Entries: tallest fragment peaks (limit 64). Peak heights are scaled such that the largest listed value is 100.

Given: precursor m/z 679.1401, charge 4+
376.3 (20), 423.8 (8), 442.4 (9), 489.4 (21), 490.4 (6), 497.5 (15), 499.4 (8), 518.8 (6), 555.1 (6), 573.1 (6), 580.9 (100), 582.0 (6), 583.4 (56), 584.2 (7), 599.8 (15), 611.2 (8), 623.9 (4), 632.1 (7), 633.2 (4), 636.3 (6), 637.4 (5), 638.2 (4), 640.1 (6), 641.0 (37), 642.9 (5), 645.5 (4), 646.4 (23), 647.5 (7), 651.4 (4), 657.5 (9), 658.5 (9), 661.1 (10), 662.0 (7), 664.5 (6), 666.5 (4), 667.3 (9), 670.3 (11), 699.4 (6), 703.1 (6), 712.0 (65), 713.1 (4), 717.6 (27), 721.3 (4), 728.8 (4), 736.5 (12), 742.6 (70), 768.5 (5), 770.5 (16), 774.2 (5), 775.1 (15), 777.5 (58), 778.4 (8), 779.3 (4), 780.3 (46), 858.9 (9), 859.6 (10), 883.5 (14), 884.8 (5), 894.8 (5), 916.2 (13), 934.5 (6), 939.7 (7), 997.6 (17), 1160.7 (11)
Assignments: 376.3 [y1 +K(tmt)]; 489.4 [y2 +I]; 423.8 [y3²⁺ +K(tmt)]; 497.5 [y4²⁺ +F]; 583.4 [y6²⁺ +GD]; 641.0 [y7²⁺ +D]; 712.0 [y9²⁺ +AA]; 777.5 [y10²⁺ +M]; 858.9 [y11²⁺ +Y]; 916.2 [y12²⁺ +N]; 611.2 [y12³⁺]; 699.4 [b4]; 770.5 [b5 +A]; 883.5 [b6 +I]; 442.4 [b6²⁺]; 997.6 [b7 +N]; 499.4 [b7²⁺]; 1160.7 [b8 +Y]; 580.9 [b8²⁺]; 646.4 [b9²⁺ +M]; 717.6 [b11²⁺ +AA]; 775.1 [b12²⁺ +D]; 934.5 [b15²⁺ +GDF]; 490.4 [y2 iso1]
Proposed sequence: (tmt)-LNLEAINYMAADGDFK(tmt)IK(tmt) - 0.99
Modified residues: a TMT 6/10/11-plex tag on the N-terminus, a TMT 6/10/11-plex tag on K16 and a TMT 6/10/11-plex tag on K18
Molecular formula: C115[13C]12H204N25[15N]3O34S
Theoretical neutral mass: 2712.5129 Da
Precursor mass error: +6.8 ppm
Backbone bonds with an ion: 12 of 17
Species: Homo sapiens
Stretches of unproven order: L1-E4, G13-D14

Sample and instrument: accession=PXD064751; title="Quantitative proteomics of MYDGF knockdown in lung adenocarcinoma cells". Sample: Homo sapiens. Proteins were subjected to digestion with trypsin. How were the spectra acquired? On Orbitrap Fusion Lumos, using CID. The fragment scans are low resolution (about ±0.5 m/z).